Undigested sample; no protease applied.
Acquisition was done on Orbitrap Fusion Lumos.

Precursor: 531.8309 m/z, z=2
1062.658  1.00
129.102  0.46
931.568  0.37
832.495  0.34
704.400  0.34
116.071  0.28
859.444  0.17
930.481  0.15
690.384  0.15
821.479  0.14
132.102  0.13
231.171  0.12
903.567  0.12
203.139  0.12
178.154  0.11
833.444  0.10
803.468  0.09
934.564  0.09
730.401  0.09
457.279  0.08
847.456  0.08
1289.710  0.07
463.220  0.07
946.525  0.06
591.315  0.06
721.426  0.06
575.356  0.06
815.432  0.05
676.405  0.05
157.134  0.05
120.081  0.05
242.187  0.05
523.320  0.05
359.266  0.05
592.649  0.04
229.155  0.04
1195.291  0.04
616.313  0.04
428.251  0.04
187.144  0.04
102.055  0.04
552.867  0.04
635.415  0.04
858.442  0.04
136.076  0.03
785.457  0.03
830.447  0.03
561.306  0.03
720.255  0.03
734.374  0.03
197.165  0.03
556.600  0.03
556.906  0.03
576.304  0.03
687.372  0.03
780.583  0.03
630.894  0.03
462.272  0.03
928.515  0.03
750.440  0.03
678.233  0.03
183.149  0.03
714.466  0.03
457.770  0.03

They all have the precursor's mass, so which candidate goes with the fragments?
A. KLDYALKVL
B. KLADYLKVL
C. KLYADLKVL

Pick B, KLADYLKVL. How many b and y ions match? 10 for A, 13 for B and 10 for C.

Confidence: confident, 99%
Annotated peaks:
| m/z | ion |
|---|---|
| 1062.658 | precursor |
| 931.568 | b8 |
| 832.495 | b7 |
| 704.400 | b6 |
| 821.479 | y7 |
| 132.102 | y1 |
| 231.171 | y2 |
| 903.567 | a8 |
| 803.468 | y7-H2O |
| 934.564 | y8 |
| 457.279 | b8-H2O(2+) |
| 463.220 | internal LADY |
| 591.315 | b5 |
| 676.405 | a6 |
| 242.187 | b2 |
| 523.320 | precursor-NH3(2+) |
| 359.266 | y3 |
| 428.251 | b4 |
| 635.415 | y5 |
| 136.076 | imm Y |
| 687.372 | b6-NH3 |
| 750.440 | y6 |
| 457.770 | b8-NH3(2+) |